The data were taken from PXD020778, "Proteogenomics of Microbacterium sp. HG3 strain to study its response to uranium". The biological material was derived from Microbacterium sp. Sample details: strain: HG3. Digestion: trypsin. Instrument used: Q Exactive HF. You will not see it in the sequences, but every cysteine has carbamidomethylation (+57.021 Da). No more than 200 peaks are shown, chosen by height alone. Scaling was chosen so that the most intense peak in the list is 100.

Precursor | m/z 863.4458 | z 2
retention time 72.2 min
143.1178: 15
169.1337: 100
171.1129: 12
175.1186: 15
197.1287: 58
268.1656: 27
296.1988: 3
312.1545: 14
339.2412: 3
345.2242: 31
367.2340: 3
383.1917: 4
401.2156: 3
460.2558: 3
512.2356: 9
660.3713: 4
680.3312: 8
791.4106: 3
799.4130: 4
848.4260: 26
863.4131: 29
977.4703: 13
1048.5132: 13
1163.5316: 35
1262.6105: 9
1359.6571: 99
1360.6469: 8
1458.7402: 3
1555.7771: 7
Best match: AVPVPVDAEGMTVDGLR
ID confidence: 0.99
Mods: none; Share of listed intensity explained: 92%; Cleavages seen: 13 of 16; Neutral mass: 1724.877 Da; Residues whose order the peaks leave open: A1-V2, T12-V13, G15-L16
Labelled peaks:
mz,ion
143.1178,a2
169.1337,internal VP-CO
171.1129,b2
175.1186,y1
197.1287,internal VP
268.1656,b3
296.1988,internal VPV
312.1545,internal PVD
339.2412,a4
345.2242,y3
367.2340,b4
383.1917,internal PVDA
460.2558,y4
512.2356,internal PVDAE
660.3713,y6
680.3312,y13^2
791.4106,y7
848.4260,y8
977.4703,y9
1048.5132,y10
1163.5316,y11
1262.6105,y12
1359.6571,y13
1458.7402,y14
1555.7771,y15